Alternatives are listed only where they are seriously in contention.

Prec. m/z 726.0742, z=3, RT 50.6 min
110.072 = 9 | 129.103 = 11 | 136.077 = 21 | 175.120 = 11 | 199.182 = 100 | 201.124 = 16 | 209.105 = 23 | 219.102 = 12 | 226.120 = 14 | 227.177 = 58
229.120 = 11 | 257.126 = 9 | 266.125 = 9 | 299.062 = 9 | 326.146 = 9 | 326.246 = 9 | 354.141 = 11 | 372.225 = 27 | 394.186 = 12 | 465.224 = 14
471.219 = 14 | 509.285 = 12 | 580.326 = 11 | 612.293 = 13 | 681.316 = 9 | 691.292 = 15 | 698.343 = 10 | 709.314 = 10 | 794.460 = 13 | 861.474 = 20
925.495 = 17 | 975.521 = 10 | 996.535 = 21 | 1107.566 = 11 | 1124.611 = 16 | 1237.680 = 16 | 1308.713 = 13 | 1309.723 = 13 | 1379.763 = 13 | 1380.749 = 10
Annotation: 110.072 immonium H, 199.182 a2, 201.124 y2-NH3, 227.177 b2, 326.246 b3, 580.326 y5, 975.521 y20++, 1309.723 y12, 1380.749 y13
Peptide: IIVEGGGAVAALQAM[Oxidation]KAHPQKA (good, 90%)
Mods: oxidation on M15 | Monoisotopic mass: 2175.1834 Da | Explained intensity: 36% | Bonds covered: 5 of 21

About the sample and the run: Sample origin: Homo sapiens. Which fragmentation method? HCD.